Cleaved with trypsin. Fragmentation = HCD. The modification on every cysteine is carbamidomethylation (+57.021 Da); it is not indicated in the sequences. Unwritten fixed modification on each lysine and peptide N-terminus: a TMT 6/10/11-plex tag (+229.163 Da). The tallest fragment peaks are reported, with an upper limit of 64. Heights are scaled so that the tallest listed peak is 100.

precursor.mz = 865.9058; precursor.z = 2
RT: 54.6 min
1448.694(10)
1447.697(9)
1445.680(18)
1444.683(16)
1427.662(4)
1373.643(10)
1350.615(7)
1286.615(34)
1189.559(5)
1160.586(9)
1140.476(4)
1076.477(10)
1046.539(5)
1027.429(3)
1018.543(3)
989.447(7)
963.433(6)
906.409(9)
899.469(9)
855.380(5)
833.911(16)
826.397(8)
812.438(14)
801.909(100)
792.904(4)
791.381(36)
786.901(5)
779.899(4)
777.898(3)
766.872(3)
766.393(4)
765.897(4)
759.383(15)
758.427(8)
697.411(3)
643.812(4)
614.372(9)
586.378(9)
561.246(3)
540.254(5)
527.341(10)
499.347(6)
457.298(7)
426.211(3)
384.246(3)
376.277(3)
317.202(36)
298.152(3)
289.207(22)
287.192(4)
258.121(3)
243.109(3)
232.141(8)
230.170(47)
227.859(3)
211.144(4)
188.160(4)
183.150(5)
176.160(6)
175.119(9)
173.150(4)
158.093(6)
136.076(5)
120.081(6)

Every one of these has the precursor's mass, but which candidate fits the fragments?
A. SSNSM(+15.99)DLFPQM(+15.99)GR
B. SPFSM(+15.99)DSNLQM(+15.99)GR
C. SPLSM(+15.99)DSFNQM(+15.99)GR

Answer: C
How many b and y ions does each candidate match? 3 for A, 3 for B and 6 for C.

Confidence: 0.99
Assigned peaks: 175.119 is y1, 232.141 is y2, 855.380 is y7, 317.202 is b1, 527.341 is b3, 614.372 is b4, 158.093 is y1-NH3, 791.381 is y7-CH4SO, 906.409 is y8-CH4SO, 1140.476 is y10-CH4SO, 1350.615 is y12-CH4SO, 697.411 is b5-CH4SO, 812.438 is b6-CH4SO, 899.469 is b7-CH4SO, 1046.539 is b8-CH4SO, 1160.586 is b9-CH4SO, 289.207 is a1, 499.347 is a3, 586.378 is a4, 833.911 is precursor-CH4SO 2+, 120.081 is imm(F), 230.170 is intact tag